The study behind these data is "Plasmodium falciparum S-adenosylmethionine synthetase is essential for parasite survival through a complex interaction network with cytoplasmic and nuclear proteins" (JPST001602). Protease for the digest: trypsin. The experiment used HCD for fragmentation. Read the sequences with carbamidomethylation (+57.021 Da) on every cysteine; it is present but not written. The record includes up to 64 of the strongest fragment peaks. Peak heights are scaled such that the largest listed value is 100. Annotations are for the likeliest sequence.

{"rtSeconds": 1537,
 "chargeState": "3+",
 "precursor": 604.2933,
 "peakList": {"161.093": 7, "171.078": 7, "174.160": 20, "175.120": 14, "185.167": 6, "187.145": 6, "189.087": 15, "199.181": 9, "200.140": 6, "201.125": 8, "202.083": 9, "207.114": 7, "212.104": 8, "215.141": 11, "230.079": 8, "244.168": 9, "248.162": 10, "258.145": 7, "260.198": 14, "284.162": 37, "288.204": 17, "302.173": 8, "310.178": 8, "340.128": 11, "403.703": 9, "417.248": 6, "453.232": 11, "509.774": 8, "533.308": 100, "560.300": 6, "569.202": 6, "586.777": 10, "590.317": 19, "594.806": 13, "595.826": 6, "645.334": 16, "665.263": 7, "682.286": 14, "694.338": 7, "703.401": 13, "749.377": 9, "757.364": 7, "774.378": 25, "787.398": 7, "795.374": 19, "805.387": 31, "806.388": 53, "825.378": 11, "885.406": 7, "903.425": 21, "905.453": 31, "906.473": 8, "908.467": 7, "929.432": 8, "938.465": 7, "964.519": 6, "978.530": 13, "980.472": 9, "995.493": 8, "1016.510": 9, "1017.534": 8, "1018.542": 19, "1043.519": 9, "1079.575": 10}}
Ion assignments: 175.120 is y1 +R, 288.204 is y2 +L, 417.248 is y3 +E, 645.334 is y5 +NN, 774.378 is y6 +E, 903.425 is y7 +E, 1016.510 is y8 +I, 805.387 is y13++, 202.083 is b2 +NS, 569.202 is b5 +DDH, 682.286 is b6 +L, 795.374 is b7 +L, 885.406 is y7-H2O, 665.263 is b6-NH3
Candidate: NSDDHLLIEENNELR (very high)
Modifications: none
Monoisotopic mass: 1809.8493 Da
Matched intensity: 23%
Cleavages seen: 10 of 14
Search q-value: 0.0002
Neutral mass: 1809.858 Da